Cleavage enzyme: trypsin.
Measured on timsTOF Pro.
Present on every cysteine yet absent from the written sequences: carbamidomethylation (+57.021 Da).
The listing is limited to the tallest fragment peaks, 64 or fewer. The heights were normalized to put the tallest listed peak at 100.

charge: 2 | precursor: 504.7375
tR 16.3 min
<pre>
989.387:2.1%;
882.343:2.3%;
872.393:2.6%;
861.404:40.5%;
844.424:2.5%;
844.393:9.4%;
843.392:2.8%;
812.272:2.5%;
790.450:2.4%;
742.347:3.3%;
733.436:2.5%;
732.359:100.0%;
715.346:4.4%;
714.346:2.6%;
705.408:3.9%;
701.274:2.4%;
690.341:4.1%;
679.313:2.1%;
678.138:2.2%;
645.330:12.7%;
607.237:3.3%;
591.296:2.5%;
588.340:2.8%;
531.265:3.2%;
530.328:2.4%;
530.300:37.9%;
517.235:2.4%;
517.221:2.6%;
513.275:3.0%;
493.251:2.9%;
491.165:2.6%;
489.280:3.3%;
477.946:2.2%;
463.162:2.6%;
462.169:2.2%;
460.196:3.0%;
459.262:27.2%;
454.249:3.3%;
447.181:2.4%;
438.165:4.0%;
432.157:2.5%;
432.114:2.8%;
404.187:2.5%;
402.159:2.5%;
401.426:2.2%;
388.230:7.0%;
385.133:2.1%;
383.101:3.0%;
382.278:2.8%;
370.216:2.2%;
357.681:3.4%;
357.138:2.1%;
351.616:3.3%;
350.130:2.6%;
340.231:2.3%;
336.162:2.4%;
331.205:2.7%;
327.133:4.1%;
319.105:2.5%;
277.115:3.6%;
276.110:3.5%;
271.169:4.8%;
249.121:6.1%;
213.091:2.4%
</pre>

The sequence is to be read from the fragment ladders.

The precursor at m/z 504.7375, charge 2+, has a neutral mass of 1007.460 Da.

Reading from the C-terminal end, the y series starts at water plus a proton (19.018):
y(n) 331.205: +312.187 = possibly R + R
y(n) 388.230: +57.025 = G
y(n) 459.262: +71.032 = A
y(n) 530.300: +71.038 = A
y(n) 645.330: +115.030 = D
y(n) 732.359: +87.029 = S
y(n) 861.404: +129.045 = E
Intact peptide (MH+) less the final y ion: 147.06 = F

That gives FESDAAG(312.187 Da); these steps do not settle the rest.

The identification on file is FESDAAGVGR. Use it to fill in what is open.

312.187 Da is VGR, whose residues add up to 312.191.
The whole peptide comes to 1007.467 Da, against 1007.460 measured.

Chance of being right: 0.99
Matched peaks:
- y(3) +VGR, 331.205
- y(4) +G, 388.230
- y(5) +A, 459.262
- y(6) +A, 530.300
- y(7) +D, 645.330
- y(8) +S, 732.359
- y(9) +E, 861.404
- b(2) +FE, 277.115
- y(4)-H2O, 370.216
- y(6)-NH3, 513.275
- y(8)-H2O, 714.346
- y(8)-NH3, 715.346
- y(8)-H2O^2, 357.681
- y(9)-H2O, 843.392
- y(9)-NH3, 844.393
- a(2), 249.121
- a(3), 336.162